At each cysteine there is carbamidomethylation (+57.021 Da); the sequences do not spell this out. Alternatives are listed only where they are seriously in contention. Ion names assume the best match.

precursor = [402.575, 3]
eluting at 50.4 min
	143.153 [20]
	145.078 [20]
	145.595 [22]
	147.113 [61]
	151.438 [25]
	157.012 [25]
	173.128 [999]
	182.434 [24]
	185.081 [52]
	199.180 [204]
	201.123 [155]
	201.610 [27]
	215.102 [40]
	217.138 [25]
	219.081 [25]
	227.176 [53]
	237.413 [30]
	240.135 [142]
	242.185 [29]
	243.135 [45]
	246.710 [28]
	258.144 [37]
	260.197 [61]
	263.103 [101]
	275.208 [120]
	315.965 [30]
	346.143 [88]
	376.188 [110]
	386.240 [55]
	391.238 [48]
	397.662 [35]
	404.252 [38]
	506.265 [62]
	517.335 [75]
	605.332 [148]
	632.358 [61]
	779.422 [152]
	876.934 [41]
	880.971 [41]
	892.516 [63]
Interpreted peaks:
- 147.11: y1
- 275.21: y2
- 404.25: y3
- 517.34: y4
- 632.36: y5
- 892.52: y7
- 201.12: b2
- 386.24: y3-18
- 173.13: a2
- 199.18: internal II-28
- 227.18: internal II
- 240.14: internal EK-18
- 243.14: internal LE
- 258.14: internal EK
- 263.10: internal FD
- 376.19: internal IFD
Potential peptides:
#1 SIIIFDLEKK, 0.99
Chemical formula: C57H96N12O16; Protein's organism: Madurella mycetomatis; Peptide ends: one end was not made by the enzyme

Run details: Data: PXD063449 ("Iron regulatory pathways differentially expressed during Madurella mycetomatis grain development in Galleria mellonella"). The material is from Madurella mycetomatis. Mycelia grown 7 days in iron-deplete medium, ground in liquid nitrogen, SDS lysis, FASP tryptic digest; 250 ng peptides on Dionex RSLCnano with Q Exactive, 2 h 13 min gradient, Top15 DDA; Proteome Discoverer search. Conditions of this sample: strain: MM55; material: mycelia; treatment: iron limitation; time: 7 days; medium: iron-deplete yeast nitrogen base with glucose and glutamine, pH 6.5; extract: SDS lysate, FASP tryptic digest. Cleavage enzyme: trypsin. Data were collected with HCD fragmentation on Q Exactive.